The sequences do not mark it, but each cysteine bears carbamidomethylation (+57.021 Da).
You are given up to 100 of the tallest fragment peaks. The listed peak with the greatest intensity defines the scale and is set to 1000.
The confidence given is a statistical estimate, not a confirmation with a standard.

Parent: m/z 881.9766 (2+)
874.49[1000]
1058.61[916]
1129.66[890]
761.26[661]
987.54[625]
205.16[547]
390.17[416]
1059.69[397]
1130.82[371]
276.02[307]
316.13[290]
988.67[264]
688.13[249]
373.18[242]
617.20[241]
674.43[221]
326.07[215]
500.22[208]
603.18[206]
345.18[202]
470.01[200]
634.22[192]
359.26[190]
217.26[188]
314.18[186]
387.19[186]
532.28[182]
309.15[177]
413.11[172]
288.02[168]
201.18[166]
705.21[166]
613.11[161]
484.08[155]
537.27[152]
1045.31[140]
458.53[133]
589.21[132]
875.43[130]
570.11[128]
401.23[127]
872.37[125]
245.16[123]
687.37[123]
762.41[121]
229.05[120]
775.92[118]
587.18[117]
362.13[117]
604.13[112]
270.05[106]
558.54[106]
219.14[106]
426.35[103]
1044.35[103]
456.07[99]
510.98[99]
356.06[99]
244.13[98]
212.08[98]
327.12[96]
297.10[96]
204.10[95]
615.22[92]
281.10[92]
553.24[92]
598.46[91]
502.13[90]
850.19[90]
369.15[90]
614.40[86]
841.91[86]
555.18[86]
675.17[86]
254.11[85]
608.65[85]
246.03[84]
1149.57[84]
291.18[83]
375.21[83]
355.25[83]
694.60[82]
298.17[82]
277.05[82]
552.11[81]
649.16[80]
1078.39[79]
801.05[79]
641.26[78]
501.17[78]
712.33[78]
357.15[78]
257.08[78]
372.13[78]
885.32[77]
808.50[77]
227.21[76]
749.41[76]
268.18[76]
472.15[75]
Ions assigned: 874.49 (y8), 1058.61 (y10), 1129.66 (y11), 761.26 (y7), 987.54 (y9), 205.16 (b2), 390.17 (b4), 1059.69 (y10 iso1), 1130.82 (y11 iso1), 276.02 (b3), 988.67 (y9 iso1), 373.18 (b4-NH3), 617.20 (b6-NH3), 674.43 (y6), 603.18 (y5), 470.01 (b5-NH3), 634.22 (b6), 532.28 (y4), 288.02 (y2), 705.21 (b7), 875.43 (y8 iso1), 401.23 (y3), 872.37 (b9-NH3), 687.37 (b7-H2O or y13²⁺), 762.41 (y7 iso1), 362.13 (a4), 372.13 (b4-H2O)
Sequence: GM(ox)ANPFAAILSAAMLLR
Confidence: 99%
Next best: nothing close
Chemical formula: C78H131N21O21S2; Mass error: +6.6 ppm; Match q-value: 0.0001; Source protein: 3-isopropylmalate dehydrogenase (leuB, P05645); Residues: 291-307; Taxon: Bacillus subtilis; Measured neutral mass: 1761.939 Da; Order not fixed by the main ion series: G1-M2, P5-F6, L16-R17

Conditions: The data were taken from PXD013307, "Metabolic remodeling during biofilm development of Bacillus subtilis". Source species: Bacillus subtilis subsp. subtilis NCIB 3610 = ATCC 6051 = DSM 10. The digesting enzyme was trypsin. Fragmentation by HCD. Fragments were measured at unit resolution, so match them within 0.5 m/z.